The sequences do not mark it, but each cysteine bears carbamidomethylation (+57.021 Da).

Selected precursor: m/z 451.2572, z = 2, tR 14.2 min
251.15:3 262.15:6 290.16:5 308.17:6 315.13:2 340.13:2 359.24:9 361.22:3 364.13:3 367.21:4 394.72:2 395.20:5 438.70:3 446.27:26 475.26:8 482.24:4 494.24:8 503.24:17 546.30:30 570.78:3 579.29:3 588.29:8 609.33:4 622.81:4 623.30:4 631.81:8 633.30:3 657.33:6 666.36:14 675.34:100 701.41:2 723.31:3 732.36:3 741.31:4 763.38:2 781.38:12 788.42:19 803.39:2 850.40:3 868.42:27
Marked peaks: y2 = 262.15, y3 = 361.22, y4 = 475.26, y5 = 546.30, y6 = 675.34, y7 = 788.42, y7(2+) = 394.72, y6-18 = 657.33, internal EAN = 315.13
Matches: {"LLEANVSR": 0.99}
Chemical formula: C38H68N12O13; Calculated mass: 900.5029 Da; Error: -3.4 ppm; Share of listed intensity explained: 46%; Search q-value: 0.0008; Protein: 2-oxoisovalerate dehydrogenase subunit alpha (MXAN_4564, Q1D3P1); Location: 253-260; Species: Myxococcus xanthus; Specificity: one end was not made by the enzyme

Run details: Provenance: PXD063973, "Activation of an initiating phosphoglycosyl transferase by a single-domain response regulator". Material from Myxococcus xanthus DK 1622 was analysed. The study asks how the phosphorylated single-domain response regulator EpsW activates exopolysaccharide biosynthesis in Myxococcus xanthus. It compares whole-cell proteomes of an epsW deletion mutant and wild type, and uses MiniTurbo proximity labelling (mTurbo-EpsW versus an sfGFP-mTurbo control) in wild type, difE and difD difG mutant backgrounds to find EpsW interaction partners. Conditions of this sample: strain: DK1622 background; material: cells. Digestion of the proteins employed trypsin. Instrument: Orbitrap Exploris 480, HCD.